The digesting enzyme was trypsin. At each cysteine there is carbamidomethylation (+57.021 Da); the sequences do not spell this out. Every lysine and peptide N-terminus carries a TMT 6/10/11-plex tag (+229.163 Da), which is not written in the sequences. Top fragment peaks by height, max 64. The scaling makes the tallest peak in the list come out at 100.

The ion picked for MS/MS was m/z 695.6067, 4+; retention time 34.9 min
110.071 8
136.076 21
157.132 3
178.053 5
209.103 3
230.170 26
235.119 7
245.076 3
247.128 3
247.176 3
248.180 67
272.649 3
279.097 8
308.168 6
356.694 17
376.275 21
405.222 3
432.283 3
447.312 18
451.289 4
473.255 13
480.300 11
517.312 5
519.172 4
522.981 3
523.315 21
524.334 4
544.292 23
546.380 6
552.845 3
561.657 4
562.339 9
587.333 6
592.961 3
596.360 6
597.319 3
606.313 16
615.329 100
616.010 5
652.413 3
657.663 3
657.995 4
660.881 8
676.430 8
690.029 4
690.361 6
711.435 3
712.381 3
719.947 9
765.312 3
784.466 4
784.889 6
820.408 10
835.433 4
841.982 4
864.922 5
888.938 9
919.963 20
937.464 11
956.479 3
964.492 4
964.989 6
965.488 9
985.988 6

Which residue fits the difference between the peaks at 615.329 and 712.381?
Delta = 97.052; match: proline (P) (residue mass 97.053).

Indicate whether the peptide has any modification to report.
None.

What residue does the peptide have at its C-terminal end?
K = lysine.

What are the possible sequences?
QDAAPPPPHAIEDGYRGTDDAK - near certain, 99%

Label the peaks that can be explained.
376.275: y1 +K, 447.312: y2 +A, 562.339: y3 +D, 835.433: y6 +GTD, 820.408: y13 2+, 888.938: y14 2+ +H, 592.961: y14 3+, 937.464: y15 2+ +P, 985.988: y16 2+ +P, 657.663: y16 3+, 473.255: b2 +QD, 544.292: b3 +A, 615.329: b4 +A, 712.381: b5 +P, 597.319: b4-H2O, 587.333: a4, 209.103: internal-HA, 235.119: internal-PH, 245.076: internal-ED, 110.071: Imm-H, 136.076: Imm-Y, 230.170: cleaved tag, 657.995: y16 3+ M+1

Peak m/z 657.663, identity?
That's y16 3+ at m/z 657.663, in other words the last 16 residues (PPHAIEDGYRGTDDAK), charge 3+.

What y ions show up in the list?
y1, y2, y3, y6, y13, y14, y15 and y16.

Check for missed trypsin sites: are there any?
The sequence shows 1: after R16.

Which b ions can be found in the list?
b2, b3, b4 and b5.